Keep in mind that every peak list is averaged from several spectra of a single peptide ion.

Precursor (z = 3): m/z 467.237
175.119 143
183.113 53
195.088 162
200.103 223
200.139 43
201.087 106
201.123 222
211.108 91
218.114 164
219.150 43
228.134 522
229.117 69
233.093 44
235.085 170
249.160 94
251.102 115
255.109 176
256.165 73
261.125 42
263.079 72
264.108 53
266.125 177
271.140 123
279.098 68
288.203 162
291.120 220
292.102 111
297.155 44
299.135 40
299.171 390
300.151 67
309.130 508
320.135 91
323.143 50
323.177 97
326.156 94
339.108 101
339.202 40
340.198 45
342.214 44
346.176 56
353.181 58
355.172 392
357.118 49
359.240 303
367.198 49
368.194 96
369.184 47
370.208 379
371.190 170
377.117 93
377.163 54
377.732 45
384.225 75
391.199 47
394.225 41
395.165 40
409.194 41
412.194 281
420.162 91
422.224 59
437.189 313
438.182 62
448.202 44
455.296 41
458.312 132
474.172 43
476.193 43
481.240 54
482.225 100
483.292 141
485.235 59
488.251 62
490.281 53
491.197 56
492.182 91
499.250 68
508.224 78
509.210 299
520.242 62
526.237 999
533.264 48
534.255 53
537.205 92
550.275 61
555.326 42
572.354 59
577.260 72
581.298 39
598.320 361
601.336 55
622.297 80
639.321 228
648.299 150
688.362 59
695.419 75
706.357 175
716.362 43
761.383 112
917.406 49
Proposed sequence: VQAAIDYINGHQA
ID confidence: 99%
Mods: none | Bonds covered: 10 of 12 | From protein: Acyl carrier protein (acpP, P0A6A8) | Protein positions: 66-78
Ion assignments: 195.088 (GH internal), 200.103 (y2-H2O), 200.139 (a2), 201.087 (y2-NH3), 201.123 (ID-CO internal), 211.108 (b2-NH3), 218.114 (y2), 228.134 (b2), 229.117 (ID internal), 251.102 (DY-CO internal), 255.109 (y5-NH3++), 256.165 (AAI internal), 266.125 (HQ internal), 271.140 (QAA internal), 279.098 (DY internal), 299.171 (b3), 300.151 (AID internal), 309.130 (NGH internal), 323.143 (GHQ internal), 342.214 (a4), 353.181 (b4-NH3), 355.172 (y3), 370.208 (b4), 371.190 (AAID internal), 384.225 (QAAI internal), 391.199 (YIN internal), 395.165 (y4-NH3), 412.194 (y4), 437.189 (NGHQ internal), 455.296 (a5), 483.292 (b5), 509.210 (y5-NH3), 526.237 (y5), 581.298 (b6-NH3), 598.320 (b6), 622.297 (y6-NH3), 639.321 (y6), 761.383 (b7), 917.406 (y8)

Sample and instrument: Species: Escherichia coli. Fragmentation | HCD.